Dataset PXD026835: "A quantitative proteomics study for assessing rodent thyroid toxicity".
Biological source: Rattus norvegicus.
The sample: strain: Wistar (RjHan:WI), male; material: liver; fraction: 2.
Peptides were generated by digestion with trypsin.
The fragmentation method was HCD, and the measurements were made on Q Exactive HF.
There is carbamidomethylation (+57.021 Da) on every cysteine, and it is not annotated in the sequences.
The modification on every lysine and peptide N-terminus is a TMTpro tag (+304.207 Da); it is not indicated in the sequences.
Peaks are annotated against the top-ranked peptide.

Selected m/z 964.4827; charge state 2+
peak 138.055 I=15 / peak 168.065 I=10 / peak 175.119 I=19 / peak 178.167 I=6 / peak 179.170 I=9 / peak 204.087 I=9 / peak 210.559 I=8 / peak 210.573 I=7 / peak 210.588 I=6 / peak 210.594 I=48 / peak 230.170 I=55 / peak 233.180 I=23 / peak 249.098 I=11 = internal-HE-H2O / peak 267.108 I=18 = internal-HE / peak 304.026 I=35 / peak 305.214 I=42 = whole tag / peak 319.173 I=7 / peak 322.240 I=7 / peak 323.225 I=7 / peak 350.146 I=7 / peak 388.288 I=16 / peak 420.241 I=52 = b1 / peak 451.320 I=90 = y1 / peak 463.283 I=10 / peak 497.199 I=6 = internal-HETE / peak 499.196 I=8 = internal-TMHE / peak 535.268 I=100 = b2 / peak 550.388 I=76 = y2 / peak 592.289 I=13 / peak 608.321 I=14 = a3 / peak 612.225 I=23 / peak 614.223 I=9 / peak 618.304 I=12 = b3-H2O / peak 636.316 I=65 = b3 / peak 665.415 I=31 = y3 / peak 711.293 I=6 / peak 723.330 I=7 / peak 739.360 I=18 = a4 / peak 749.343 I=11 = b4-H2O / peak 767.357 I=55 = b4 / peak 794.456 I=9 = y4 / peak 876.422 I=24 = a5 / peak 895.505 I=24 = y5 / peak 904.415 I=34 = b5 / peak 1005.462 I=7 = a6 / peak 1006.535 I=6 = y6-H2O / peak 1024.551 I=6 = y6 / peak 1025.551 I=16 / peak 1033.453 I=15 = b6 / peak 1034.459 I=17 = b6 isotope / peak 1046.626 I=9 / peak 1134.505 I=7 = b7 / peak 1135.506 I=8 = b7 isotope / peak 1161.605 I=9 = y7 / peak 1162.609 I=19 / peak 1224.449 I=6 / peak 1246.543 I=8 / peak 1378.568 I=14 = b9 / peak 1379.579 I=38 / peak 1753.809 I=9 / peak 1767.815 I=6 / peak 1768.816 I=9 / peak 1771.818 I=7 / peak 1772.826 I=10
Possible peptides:
1) DDTMHETEDVK | 99%
Mods: only the fixed ones
Elemental formula: C68[13C]14H132N16[15N]4O30S
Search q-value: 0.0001
Order not shown by the fragments: none